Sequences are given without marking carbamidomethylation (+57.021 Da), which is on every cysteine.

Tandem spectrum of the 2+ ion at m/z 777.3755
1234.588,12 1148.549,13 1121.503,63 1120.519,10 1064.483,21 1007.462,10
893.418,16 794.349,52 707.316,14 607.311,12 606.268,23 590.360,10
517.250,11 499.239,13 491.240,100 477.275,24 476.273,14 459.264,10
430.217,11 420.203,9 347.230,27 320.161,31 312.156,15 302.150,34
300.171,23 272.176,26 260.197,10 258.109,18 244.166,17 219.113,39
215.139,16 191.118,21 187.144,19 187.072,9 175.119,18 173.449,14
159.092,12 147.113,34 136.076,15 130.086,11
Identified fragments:
175.119,y1
420.203,y4
491.240,y5
606.268,y6
707.316,y7
794.349,y8
893.418,y9
1007.462,y10
1064.483,y11
1121.503,y12
1234.588,y13
219.113,b2
320.161,b3
302.150,b3-H2O
191.118,a2
187.072,int N[+0.9840]A
187.144,int TL-CO
215.139,int TL
Proposed peptide: FATLGGNVSTN[+0.9840]AGGMR
Certainty: near certain
Mods: deamidation on N11
Calculated monoisotopic mass: 1552.7304 Da
Precursor error: +3.9 ppm
Matched intensity: 59%
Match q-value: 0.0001
Protein's organism: Fusobacterium nucleatum
Precursor neutral mass: 1552.736 Da
Order not shown by the fragments: F1-A2, G13-M15

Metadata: Sample origin: Fusobacterium nucleatum subsp. nucleatum ATCC 23726. Experimental condition: strain: ATCC 23726; material: cells; genome: NZ_CP028109.1. Peptides were produced with trypsin as the protease. The peptide ions were fragmented by HCD; the mass spectrometer was Orbitrap Fusion.